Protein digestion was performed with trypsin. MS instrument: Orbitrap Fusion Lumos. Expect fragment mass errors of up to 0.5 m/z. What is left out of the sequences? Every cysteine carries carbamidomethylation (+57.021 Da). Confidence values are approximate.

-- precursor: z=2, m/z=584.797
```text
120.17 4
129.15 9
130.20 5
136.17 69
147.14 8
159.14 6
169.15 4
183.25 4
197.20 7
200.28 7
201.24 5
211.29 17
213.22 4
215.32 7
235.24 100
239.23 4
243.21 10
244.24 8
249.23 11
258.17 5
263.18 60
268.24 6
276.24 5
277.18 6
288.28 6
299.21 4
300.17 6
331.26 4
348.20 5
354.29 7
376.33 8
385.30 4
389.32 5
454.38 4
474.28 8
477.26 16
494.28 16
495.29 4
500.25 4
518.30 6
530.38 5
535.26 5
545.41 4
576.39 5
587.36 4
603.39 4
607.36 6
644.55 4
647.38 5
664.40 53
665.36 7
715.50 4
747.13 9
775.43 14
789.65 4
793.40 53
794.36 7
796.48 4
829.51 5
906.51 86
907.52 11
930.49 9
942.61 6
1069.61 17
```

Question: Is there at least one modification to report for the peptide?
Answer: Yes. To report: dioxidation on W7.

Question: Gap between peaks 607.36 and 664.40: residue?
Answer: The gap is 57.04, which matches glycine (G), residue mass 57.02.

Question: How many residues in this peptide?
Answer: 9 residues.

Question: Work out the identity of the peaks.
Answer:
ion	m/z
y1-H2O	129.15
immonium Y	136.17
y1	147.14
a2	235.24
y2-H2O	258.17
b2	263.18
y2	276.24
a3	348.20
b3	376.33
y3-NH3	477.26
y3	494.28
y3 isotope	495.29
y4	607.36
y5	664.40
y5 isotope	665.36
y6-H2O	775.43
y6	793.40
y6 isotope	794.36
y7	906.51
y7 isotope	907.52
y8	1069.61

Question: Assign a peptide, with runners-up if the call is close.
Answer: {"VYLEGLW[Dioxidation]EK": "90%"}

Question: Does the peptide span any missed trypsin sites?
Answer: There are none.

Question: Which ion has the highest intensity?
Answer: Peak at m/z 235.24, assigned a2: the first 2 residues (VY), charge 1+, minus CO.